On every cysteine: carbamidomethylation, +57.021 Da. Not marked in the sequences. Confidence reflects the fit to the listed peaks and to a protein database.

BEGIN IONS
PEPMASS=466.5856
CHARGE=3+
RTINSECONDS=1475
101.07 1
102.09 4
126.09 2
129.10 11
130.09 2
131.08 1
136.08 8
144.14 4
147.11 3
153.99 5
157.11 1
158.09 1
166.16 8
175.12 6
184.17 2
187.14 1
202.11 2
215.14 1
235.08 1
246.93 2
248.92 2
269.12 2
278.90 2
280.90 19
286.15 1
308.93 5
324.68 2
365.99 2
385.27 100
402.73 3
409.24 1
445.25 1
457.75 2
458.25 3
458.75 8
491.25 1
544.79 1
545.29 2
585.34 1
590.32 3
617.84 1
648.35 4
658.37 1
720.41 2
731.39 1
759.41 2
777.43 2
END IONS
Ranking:
- YKQQGIKEFEK: 60%
Measured neutral mass: 1396.735 Da
Peak identities: 147.11: y1, 617.84: y10 2+, 129.10: y1-H2O, 130.09: y1-NH3, 544.79: y9-H2O 2+, 545.29: y9-NH3 2+, 101.07: Imm-Q, 136.08: Imm-Y

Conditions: Taxonomy: Ectocarpus siliculosus. Digestion protease: trypsin. Run on Q Exactive HF-X, fragmented with HCD.